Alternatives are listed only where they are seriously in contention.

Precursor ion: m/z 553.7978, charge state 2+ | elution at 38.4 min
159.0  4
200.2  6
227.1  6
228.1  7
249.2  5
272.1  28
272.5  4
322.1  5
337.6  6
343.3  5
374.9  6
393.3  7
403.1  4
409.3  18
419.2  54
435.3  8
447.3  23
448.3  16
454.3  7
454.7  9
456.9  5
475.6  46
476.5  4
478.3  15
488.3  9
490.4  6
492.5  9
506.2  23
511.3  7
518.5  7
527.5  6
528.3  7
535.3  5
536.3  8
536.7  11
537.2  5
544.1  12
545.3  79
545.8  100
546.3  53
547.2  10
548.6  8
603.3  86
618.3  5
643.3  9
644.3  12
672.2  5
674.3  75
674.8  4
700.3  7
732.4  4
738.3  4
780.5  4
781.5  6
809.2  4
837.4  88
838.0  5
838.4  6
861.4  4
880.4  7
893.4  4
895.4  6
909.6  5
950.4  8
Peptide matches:
1) QVVYAVANSR (firm, 98%)
Precursor error: -6.3 ppm
Cleavages seen: 5 of 9
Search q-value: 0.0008
Protein match: peptidylprolyl isomerase (AB1Y20_002323, A0AB34J878)
Protein positions: 85-94
Protein's organism: Prymnesium parvum
Marked peaks:
y5	546.3
y4	447.3
y5 iso1	547.2
b6-NH3	643.3
b2	228.1
y5-H2O	528.3
a2	200.2
b4	490.4
y7	780.5

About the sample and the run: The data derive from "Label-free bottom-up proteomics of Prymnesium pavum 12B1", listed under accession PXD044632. The sample was prepared from Prymnesium parvum. Peptides were generated by digestion with trypsin. Tandem mass spectra were obtained on Orbitrap Fusion by means of CID fragmentation. Expect fragment mass errors of up to 0.5 m/z.